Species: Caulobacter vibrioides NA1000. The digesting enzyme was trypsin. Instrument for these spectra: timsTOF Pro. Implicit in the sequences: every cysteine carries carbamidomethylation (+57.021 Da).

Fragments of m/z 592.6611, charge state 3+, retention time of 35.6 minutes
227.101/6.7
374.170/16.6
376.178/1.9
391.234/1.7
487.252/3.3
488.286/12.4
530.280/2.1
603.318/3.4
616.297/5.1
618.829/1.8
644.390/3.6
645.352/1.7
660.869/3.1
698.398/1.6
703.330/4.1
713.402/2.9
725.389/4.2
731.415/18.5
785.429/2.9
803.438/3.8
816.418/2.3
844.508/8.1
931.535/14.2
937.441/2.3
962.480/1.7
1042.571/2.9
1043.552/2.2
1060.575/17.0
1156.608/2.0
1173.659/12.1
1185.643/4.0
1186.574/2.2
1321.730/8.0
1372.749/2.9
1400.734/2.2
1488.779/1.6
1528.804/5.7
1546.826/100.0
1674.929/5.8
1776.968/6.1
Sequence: TKPEFIESLSRPPFK, probability 0.99
PTMs: none | Chemical formula: C83H130N20O23 | Matched intensity: 83% | Backbone bonds with an ion: 12 of 14 | Order not shown by the fragments: P13-K15
Annotated peaks: 227.101 [int. PE]; 374.170 [int. PEF]; 391.234 [y3]; 487.252 [int. PEFI]; 488.286 [y4]; 603.318 [b5]; 616.297 [int. PEFIE]; 644.390 [y5]; 660.869 [y11 2+]; 703.330 [int. PEFIES]; 713.402 [y6-H2O]; 725.389 [y12 2+]; 731.415 [y6]; 844.508 [y7]; 931.535 [y8]; 1042.571 [y9-H2O]; 1043.552 [y9-NH3]; 1060.575 [y9]; 1173.659 [y10]; 1528.804 [y13-H2O]; 1546.826 [y13]; 1674.929 [y14]